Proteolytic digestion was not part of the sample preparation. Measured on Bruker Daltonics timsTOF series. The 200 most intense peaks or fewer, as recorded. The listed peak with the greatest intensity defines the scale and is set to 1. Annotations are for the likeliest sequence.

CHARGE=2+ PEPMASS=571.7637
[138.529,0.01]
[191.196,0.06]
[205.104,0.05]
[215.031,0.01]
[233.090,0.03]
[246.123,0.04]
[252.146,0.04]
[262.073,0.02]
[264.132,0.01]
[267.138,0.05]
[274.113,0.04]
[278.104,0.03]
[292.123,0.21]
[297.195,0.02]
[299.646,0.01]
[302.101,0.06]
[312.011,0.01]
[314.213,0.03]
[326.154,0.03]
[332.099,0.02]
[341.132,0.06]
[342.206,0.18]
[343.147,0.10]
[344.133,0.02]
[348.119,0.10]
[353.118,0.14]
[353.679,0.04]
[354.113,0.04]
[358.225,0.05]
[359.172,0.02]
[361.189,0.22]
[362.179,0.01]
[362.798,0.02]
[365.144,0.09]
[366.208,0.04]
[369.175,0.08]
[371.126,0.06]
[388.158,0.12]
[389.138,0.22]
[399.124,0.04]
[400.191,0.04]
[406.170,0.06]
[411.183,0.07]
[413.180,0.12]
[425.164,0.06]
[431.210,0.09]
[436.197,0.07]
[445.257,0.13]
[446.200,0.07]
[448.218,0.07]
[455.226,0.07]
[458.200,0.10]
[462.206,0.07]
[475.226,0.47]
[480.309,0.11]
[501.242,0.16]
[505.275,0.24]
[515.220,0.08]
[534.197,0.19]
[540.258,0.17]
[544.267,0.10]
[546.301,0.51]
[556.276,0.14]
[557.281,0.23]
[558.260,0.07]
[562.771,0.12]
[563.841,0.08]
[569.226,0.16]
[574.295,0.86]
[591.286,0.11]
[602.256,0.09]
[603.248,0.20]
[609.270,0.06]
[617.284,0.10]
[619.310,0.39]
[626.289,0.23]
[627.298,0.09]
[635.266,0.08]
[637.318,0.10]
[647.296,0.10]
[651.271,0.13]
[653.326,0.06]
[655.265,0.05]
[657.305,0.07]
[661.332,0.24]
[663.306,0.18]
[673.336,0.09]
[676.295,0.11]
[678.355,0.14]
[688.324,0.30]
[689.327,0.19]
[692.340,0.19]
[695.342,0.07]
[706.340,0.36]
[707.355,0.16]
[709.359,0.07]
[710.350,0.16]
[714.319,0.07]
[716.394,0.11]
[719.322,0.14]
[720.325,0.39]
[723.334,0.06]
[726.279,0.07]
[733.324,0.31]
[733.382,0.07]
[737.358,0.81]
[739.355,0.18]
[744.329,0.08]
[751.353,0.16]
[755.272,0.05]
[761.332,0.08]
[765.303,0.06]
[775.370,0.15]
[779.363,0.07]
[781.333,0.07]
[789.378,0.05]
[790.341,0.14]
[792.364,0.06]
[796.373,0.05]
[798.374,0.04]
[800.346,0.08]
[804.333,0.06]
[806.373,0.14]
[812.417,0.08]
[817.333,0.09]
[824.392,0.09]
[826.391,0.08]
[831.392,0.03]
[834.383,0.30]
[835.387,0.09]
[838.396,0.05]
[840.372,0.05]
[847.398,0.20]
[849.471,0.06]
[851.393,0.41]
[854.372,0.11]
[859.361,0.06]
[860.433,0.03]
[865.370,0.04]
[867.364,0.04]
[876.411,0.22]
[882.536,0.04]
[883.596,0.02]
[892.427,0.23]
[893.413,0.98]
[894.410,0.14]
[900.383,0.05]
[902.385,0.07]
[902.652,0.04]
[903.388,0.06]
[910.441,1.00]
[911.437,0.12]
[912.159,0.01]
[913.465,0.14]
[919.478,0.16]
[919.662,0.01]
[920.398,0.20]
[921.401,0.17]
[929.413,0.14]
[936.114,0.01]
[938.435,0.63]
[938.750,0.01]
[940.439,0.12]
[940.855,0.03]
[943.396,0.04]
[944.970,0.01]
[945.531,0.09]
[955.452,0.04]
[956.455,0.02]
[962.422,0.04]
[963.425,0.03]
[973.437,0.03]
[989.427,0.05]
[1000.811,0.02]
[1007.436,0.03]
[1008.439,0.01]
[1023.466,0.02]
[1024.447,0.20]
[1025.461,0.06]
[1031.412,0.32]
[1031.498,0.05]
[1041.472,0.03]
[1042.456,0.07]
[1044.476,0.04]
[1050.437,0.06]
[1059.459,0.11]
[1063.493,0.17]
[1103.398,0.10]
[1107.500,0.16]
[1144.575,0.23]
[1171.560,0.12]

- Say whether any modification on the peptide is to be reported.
  None.

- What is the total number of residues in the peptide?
  The peptide has 9 residues.

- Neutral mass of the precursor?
  It comes to 1141.513 Da, via (m/z − 1.00728) × 2.

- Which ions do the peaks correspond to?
  y2 = 292.12; y3 = 406.17; y4 = 569.23; y7 = 910.44; y8 = 1041.47; b2 = 233.09; b3 = 361.19; b4 = 475.23; b5 = 574.30; b6 = 737.36; b6 2+ = 369.18; b7 = 851.39; b8 = 938.44; y2-H2O = 274.11; y3-H2O = 388.16; y3-NH3 = 389.14; y5-NH3 = 651.27; y6-NH3 = 765.30; y7-H2O = 892.43; y7-NH3 = 893.41; y8-H2O = 1023.47; y8-NH3 = 1024.45; b4-NH3 = 458.20; b5-H2O = 556.28; b5-NH3 = 557.28; b6-H2O = 719.32; b6-NH3 = 720.33; b7-NH3 = 834.38; b8-H2O = 920.40; a2 = 205.10; a5 = 546.30; a6 = 709.36; parent-H2O 2+ = 562.77; int. KNV = 342.21; int. YNS = 365.14; int. KNVY = 505.28; b7-NH3 13C = 835.39; y7-NH3 13C = 894.41; y7 13C = 911.44; b8-H2O 13C = 921.40; y8-NH3 13C = 1025.46

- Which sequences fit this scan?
  TMKNVYNSW (99%)

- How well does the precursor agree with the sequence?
  theoretical_mz=571.7686; error=-8.6 ppm.